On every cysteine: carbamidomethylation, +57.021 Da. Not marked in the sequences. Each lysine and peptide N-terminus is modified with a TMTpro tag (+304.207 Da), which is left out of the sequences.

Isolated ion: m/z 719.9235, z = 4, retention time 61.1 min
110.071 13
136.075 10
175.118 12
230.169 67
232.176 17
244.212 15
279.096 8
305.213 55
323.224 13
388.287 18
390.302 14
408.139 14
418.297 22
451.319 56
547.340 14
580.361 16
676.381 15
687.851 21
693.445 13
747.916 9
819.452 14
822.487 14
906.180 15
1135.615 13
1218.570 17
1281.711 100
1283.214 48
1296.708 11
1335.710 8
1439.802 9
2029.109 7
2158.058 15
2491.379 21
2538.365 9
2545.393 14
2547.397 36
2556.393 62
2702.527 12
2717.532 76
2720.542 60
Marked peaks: 451.32 -> y_1+ +K, 580.36 -> y_2+ +E, 693.45 -> y_3+ +L, 822.49 -> y_4+ +E, 418.30 -> b_1+ +I, 547.34 -> b_2+ +E, 676.38 -> b_3+ +E, 747.92 -> b_7++, 390.30 -> a_1+, 305.21 -> intact tag
Candidate: IEEQKEEQKELEK 0.99
Chemical formula: C102[13C]28H218N22[15N]8O40; Matched intensity: 23%; Bond coverage: 8 of 12; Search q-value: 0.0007; Protein's organism: Mus musculus; Order taken from the database: Q4-E7, Q8-K9

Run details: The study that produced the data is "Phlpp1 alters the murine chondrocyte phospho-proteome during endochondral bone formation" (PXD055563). The sample originates from Mus musculus. The sample: material: chondrocytes; extract: total protein (unenriched); fraction: 11. The protease used was trypsin. Instrument of acquisition: Orbitrap Fusion Lumos.